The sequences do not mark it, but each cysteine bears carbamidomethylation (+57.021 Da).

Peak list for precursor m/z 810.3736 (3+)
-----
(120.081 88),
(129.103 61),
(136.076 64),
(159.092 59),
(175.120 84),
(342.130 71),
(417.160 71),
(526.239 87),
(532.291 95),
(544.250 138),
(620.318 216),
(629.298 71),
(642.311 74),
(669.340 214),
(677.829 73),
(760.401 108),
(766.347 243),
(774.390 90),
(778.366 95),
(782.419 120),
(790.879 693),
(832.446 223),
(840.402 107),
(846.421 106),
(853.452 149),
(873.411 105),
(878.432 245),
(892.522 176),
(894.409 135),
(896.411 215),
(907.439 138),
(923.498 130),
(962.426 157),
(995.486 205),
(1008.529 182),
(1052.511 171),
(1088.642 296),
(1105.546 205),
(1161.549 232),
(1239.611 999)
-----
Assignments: 532.291: y5 | 669.340: y6 +H | 782.419: y7 +L | 853.452: y8 +A | 1239.611: y11 +PW(diox)A | 620.318: y11++ | 677.829: y12++ +D | 790.879: y14++ +PE | 840.402: y15++ +V | 129.103: y1-H2O | 159.092: immonium W
Proposed peptides:
  EWWM(ox)TVPEDPW(diox)AALHAGAWK [35%]
Neutral mass: 2428.099 Da

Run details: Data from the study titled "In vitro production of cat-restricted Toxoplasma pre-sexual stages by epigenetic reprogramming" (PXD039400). Organisms in this study: Homo sapiens and Toxoplasma gondii RH. The sample: strain: RH AP2XII-1 mAID / AP2XI-2 mAID; material: infected human foreskin fibroblast cells; genotype: AP2XII-1 and AP2XI-2 conditional double knockdown (auxin-inducible degron); treatment: indole-3-acetic acid (AP2 depletion); time: 48 h; medium: DMEM with 10% fetal bovine serum. The protein sample was treated with trypsin for digestion. Source instrument: Q Exactive HF.